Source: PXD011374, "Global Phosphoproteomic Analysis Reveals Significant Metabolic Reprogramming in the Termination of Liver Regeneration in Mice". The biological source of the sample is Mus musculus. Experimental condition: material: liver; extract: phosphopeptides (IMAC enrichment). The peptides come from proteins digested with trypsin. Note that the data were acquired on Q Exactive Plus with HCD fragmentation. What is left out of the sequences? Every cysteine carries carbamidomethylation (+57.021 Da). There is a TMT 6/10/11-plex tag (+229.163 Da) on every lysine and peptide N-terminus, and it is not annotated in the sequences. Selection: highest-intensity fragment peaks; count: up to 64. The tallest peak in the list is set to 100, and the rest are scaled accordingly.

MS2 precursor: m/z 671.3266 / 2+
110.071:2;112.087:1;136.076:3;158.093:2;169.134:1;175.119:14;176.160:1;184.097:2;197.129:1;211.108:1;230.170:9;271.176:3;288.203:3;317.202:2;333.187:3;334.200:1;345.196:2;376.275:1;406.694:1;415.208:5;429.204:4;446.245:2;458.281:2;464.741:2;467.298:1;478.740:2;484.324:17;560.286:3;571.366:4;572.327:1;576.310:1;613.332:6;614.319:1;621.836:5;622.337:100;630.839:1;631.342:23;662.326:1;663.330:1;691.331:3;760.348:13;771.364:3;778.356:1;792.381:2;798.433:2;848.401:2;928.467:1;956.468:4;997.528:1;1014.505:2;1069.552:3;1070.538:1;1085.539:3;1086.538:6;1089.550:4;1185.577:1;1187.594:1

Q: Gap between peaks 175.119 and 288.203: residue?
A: A residue mass of 113.084, that of leucine or isoleucine (L/I), matches the observed gap of 113.084.

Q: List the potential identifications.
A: SENMS(ph)PVLR
Confidence: almost certain

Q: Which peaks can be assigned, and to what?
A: 112.087: immonium R-17 | 158.093: y1-17 | 169.134: int PV-28 | 175.119: y1 | 197.129: int PV | 230.170: cleaved tag | 271.176: y2-17 | 288.203: y2 | 317.202: b1 | 446.245: b2 | 467.298: y4-17 | 484.324: y4 | 560.286: b3 | 622.337: p-98(2+) | 662.326: p-18(2+) | 663.330: a4 | 691.331: b4 | 760.348: b5-98 | 798.433: y7-98 | 956.468: b7-98 | 1069.552: b8-98

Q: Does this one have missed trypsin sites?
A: No.

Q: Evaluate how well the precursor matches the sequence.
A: Since the calculated m/z is 671.3254, the error works out to +1.8 ppm.

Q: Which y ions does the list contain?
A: y1, y2 and y4.

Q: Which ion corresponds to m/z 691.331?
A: The signal at m/z 691.331 corresponds to b4, namely the first 4 residues (SENM), charge 1+.